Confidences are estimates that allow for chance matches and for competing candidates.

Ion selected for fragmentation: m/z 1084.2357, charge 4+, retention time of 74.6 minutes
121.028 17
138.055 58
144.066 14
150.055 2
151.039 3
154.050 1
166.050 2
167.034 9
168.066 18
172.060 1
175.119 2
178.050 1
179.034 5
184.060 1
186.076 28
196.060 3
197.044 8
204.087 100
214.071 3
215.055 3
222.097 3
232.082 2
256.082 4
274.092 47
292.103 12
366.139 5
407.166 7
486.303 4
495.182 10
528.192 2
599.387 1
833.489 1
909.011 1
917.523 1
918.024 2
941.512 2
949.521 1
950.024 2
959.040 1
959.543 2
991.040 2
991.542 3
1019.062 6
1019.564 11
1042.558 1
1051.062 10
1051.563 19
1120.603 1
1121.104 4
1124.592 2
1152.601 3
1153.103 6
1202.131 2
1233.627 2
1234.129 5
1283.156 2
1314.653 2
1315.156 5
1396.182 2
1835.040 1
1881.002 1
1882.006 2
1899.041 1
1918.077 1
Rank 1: [TMTpro]-M[Oxidation]IENGSLSFLPTLR with an N-glycan of about 2434 Da, composition not settled, taking the precursor as the M+2 isotope peak (90%)
Fragment ions: 138.055 [HexNAc fragment]; 144.066 [HexNAc fragment]; 168.066 [HexNAc-2H2O]; 175.119 [y(1)]; 186.076 [HexNAc-H2O]; 204.087 [HexNAc]; 274.092 [NeuAc-H2O]; 292.103 [NeuAc]; 366.139 [HexHexNAc]; 486.303 [y(4)]; 528.192 [Hex2HexNAc]; 599.387 [y(5)]; 833.489 [y(7)]; 949.521 [Y0^2]; 950.024 [Y0^2 13C]; 1051.062 [Y1^2]; 1051.563 [Y1^2 13C]; 1233.627 [Y3^2]; 1314.653 [Y4^2]

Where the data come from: The sample analysed here came from Homo sapiens. Digestion protease: trypsin. Fragmentation was carried out by HCD, with Orbitrap Ascend as the instrument.